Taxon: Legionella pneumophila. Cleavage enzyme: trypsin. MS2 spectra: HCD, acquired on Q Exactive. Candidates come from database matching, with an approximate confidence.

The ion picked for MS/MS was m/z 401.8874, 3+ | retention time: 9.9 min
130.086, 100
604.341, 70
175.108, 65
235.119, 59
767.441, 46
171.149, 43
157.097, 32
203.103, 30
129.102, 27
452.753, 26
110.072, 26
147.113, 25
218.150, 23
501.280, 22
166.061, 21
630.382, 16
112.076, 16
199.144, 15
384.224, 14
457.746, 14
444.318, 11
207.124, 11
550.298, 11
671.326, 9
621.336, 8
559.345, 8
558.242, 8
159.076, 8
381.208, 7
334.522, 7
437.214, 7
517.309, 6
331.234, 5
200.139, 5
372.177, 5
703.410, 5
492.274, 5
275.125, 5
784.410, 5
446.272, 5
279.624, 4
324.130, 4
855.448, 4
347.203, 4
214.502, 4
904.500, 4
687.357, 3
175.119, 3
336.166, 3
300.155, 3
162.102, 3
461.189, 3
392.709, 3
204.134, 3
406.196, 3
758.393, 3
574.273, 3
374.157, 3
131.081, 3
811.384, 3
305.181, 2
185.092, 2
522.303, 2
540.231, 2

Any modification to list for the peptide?
No reportable modification.

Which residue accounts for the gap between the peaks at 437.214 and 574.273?
A residue mass of 137.059, that of histidine (H), matches the observed gap of 137.059.

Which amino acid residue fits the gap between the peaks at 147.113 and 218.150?
They sit 71.037 apart, and that matches alanine (A) (residue mass 71.037).

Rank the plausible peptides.
TTPHHADLLAK
Match confidence: 0.99

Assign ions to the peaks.
| m/z | ion |
|---|---|
| 147.113 | y1+ |
| 218.150 | y2+ |
| 331.234 | y3+ |
| 444.318 | y4+ |
| 559.345 | y5+ |
| 630.382 | y6+ |
| 767.441 | y7+ |
| 384.224 | y7++ |
| 904.500 | y8+ |
| 452.753 | y8++ |
| 501.280 | y9++ |
| 334.522 | y9+++ |
| 203.103 | b2+ |
| 300.155 | b3+ |
| 437.214 | b4+ |
| 574.273 | b5+ |
| 129.102 | y1-H2O+ |
| 130.086 | y1-NH3+ |
| 200.139 | y2-H2O+ |
| 492.274 | y9-H2O++ |
| 185.092 | b2-H2O+ |
| 175.108 | a2+ |
| 207.124 | int. PH-CO |
| 235.119 | int. PH |
| 275.125 | int. HH |
| 324.130 | int. HAD |
| 336.166 | int. TPH |
| 372.177 | int. PHH |
| 461.189 | int. HHAD |
| 558.242 | int. PHHAD |
| 671.326 | int. PHHADL |
| 110.072 | immonium H |